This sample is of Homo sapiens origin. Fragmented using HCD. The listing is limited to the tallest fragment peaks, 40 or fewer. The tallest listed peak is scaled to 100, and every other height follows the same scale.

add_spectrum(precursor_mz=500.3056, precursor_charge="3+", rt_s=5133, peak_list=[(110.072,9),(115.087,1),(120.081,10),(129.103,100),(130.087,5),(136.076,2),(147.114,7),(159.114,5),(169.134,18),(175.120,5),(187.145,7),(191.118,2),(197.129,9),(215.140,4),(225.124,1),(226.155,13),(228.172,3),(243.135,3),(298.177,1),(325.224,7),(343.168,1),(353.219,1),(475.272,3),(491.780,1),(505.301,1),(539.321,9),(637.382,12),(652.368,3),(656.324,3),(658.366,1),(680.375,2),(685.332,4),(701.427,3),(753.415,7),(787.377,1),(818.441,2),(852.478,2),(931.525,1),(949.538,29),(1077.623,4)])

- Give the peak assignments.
  120.081 is imm. F, 129.103 is y1-H2O, 130.087 is y1-NH3, 147.114 is y1, 159.114 is y3++, 226.155 is b2, 298.177 is int(PVT), 325.224 is int(KPV), 475.272 is y9++, 505.301 is y5, 539.321 is y10++, 637.382 is y12++, 652.368 is y6, 701.427 is y13++, 753.415 is y7, 852.478 is y8, 931.525 is y9-H2O, 949.538 is y9, 1077.623 is y10

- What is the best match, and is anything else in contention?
  PKPVKPVTFSTGIK
Match confidence: 99%

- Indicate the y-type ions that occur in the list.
  y1, y3, y5, y6, y7, y8, y9, y10, y12 and y13.

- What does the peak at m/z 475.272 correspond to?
  Peak m/z 475.272 -> y9++: the last 9 residues (PVTFSTGIK), charge 2+.

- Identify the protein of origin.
  CDK-activating kinase assembly factor MAT1 (MNAT1, P51948), residues 215 to 228.

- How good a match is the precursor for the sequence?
  Calc. m/z 500.3046, error +2.0 ppm.